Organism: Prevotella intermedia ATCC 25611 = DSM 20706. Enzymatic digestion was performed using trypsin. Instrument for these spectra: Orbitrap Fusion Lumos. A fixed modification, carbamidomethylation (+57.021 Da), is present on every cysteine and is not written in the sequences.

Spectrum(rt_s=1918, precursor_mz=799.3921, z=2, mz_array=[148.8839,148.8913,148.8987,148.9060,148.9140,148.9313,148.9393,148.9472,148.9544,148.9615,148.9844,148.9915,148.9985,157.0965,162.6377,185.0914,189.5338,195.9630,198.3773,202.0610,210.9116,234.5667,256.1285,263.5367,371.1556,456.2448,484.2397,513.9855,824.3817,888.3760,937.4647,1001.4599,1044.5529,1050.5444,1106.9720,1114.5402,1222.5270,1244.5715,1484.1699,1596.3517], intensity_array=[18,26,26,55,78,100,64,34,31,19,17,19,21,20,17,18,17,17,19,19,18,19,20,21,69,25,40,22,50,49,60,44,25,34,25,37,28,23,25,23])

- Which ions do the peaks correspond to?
  y6 888.3760
y7 +I 1001.4599
y8 +I 1114.5402
b2 +SP 185.0914
b3 +A 256.1285
b4 +D 371.1556
b5 +L 484.2397
y6-64 824.3817
y7-64 937.4647
y8-64 1050.5444
a2 157.0965
a5 456.2448

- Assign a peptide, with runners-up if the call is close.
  {"SPADLIIYEM(+15.99)HHR": "99%"}

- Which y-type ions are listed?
  y6, y7 and y8.

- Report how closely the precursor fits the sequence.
  We calculate m/z 799.3932, so the error is -1.4 ppm.

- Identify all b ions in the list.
  b2, b3, b4 and b5.